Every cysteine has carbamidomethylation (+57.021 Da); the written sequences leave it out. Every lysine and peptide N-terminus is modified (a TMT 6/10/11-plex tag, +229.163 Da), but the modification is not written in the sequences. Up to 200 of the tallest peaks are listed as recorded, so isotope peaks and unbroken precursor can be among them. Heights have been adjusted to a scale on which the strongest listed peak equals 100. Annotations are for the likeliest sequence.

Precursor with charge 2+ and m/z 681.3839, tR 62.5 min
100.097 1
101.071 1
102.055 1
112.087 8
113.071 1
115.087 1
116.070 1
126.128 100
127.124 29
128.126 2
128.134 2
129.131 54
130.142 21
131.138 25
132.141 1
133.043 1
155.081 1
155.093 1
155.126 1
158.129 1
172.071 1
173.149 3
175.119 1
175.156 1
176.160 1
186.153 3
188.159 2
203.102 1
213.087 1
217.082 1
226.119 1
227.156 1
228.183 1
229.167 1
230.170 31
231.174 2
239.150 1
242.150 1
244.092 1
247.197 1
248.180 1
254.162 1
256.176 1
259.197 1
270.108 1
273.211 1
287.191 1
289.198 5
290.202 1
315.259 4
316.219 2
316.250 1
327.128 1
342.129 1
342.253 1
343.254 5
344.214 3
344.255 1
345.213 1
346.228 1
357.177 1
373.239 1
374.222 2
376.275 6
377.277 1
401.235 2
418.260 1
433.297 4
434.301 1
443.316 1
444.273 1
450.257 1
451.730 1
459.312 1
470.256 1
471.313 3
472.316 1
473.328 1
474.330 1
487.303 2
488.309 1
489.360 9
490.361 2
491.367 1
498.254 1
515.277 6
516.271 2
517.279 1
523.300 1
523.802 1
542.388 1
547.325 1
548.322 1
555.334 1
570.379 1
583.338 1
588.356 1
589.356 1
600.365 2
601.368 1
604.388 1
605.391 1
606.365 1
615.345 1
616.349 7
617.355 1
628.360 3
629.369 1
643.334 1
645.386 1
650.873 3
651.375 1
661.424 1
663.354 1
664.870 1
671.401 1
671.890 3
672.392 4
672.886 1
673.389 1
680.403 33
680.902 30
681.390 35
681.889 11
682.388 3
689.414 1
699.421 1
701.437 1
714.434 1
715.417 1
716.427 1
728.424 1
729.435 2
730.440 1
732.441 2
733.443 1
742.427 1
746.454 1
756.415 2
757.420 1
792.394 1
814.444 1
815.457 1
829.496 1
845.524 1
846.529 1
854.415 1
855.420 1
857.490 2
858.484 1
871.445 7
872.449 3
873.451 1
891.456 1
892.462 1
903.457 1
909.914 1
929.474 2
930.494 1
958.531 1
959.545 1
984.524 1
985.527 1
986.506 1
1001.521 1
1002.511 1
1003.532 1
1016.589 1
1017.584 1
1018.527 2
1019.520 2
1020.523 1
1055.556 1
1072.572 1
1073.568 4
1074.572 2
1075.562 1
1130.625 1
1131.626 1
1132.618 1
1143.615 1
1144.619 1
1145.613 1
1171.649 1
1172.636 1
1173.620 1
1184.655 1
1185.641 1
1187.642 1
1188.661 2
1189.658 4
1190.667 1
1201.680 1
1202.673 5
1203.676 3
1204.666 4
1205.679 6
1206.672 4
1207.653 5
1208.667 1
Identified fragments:
Q immonium 101.071
E immonium 102.055
tag reporter 126.128
tag reporter 127.124
tag reporter 128.126
tag reporter 128.134
tag reporter 129.131
tag reporter 130.142
tag reporter 131.138
tag reporter M+1 132.141
whole tag 230.170
whole tag M+1 231.174
a(1)+ 315.259
b(1)+ 343.254
b(1)+ M+1 344.255
y(1)+ 376.275
y(1)+ M+1 377.277
y(2)+ 433.297
y(2)+ M+1 434.301
a(2)+ 443.316
b(2)+ 471.313
b(2)+ M+1 472.316
a(3)+ 542.388
y(3)+ 548.322
b(3)+ 570.379
y(4)+ 663.354
precursor++ 681.390
precursor++ M+1 681.889
precursor++ M+2 682.388
b(4)+ 699.421
y(5)+ 792.394
b(5)+ 814.444
y(6)+ 891.456
y(6)+ M+1 892.462
b(6)+ 929.474
b(7)+ 986.506
Putative peptide: LQVEDDGK (fairly high, 85%)
Modified residues: only the fixed ones; Monoisotopic mass: 1360.7604 Da; Matched intensity: 56%; Protein match: Polymeric immunoglobulin receptor (PIGR, A0A9L0T780); Taxon: Equus caballus; Measured neutral mass: 1360.753 Da; Cleavage: one end was not made by the enzyme; Order not shown by the fragments: none

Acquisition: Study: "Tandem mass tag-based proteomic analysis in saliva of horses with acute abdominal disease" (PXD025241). The sample is from Equus caballus. The study asks how the salivary proteome of horses changes with acute abdominal disease, to find possible biomarkers. Saliva from diseased horses and healthy horses was labelled with TMT 6-plex and run in multiplexed sets, each containing a pooled internal standard. The sample: material: saliva; mixed conditions: acute abdominal disease and healthy horses with pooled internal standard. Protease for the digest: trypsin. The instrument used was Q Exactive Plus.